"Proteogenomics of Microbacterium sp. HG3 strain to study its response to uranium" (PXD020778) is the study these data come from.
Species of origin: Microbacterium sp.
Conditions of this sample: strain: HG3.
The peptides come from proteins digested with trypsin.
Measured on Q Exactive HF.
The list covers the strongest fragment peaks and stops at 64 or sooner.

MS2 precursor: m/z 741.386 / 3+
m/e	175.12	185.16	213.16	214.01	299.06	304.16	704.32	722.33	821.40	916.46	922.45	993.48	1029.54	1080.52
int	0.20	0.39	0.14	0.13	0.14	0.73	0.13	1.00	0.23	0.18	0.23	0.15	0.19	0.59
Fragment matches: y_1+ (175.12), y_2+ (304.16), y_6+ (722.33), y_7+ (821.40), y_8+ (922.45), y_9+ (993.48), y_10+ (1080.52), b_2+ (213.16), b_8+ (916.46), b_9+ (1029.54), y_6-H2O+ (704.32), a_2+ (185.16)
Shortlist: {"VLSEHHVNILSATVTTTDER": "very high, 99%"}
PTMs: none | Chemical formula: C94H156N28O34 | Monoisotopic mass: 2221.1339 Da | Matched intensity: 94% | Bonds covered: 10 of 19 | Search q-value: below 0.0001 | Stretches of unproven order: V1-L2, S3-N8, T15-D18